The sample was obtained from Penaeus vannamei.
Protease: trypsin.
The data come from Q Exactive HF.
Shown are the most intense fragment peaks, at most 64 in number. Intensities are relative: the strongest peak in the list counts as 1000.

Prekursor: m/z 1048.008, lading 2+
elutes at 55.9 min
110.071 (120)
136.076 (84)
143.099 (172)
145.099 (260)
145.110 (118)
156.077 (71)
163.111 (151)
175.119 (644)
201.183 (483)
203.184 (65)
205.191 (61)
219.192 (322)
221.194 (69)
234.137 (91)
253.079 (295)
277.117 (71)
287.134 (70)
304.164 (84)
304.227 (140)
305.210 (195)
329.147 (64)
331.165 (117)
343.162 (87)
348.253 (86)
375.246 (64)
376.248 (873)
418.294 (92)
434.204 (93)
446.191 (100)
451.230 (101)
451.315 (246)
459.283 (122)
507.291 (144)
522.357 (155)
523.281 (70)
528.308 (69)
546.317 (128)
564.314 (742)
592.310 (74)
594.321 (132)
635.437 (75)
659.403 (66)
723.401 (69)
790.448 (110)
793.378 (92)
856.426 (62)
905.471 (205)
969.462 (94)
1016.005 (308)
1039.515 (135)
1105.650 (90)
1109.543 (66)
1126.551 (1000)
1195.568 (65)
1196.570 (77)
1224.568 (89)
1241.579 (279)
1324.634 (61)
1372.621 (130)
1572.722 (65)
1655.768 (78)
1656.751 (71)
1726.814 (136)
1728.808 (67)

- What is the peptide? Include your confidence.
  [+304.2054]-AM[+15.9949]SIMN[+0.9840]SFVNDIFER, 0.95

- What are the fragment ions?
  1126.55 y9
376.25 b1
564.31 y4
175.12 y1
1016.01 p-CH4SO^2+
1241.58 y10
905.47 b6-CH4SO
305.21 intact tag
1039.52 y8
1372.62 y11
546.32 b3-CH4SO
459.28 b2-CH4SO
790.45 b5-CH4SO
451.23 y3
969.46 b6
434.20 y3-NH3
793.38 y6
1224.57 y10-NH3
343.16 internal NDI
348.25 a1
304.16 y2
1655.77 y14-CH4SO
592.31 b3-H2O
277.12 internal FE
287.13 y2-NH3
523.28 b2
723.40 b4
1109.54 y9-NH3
659.40 b4-CH4SO
1572.72 y13
329.15 internal VND

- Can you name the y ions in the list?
  y1, y2, y3, y4, y6, y8, y9, y10, y11 and y13.

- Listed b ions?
  b1, b2, b4 and b6.

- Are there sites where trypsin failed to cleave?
  There are none.

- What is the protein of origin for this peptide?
  Histone H2B (Fragments) (P83863), residues 49 to 63 (other genes whose proteins hold it: 9).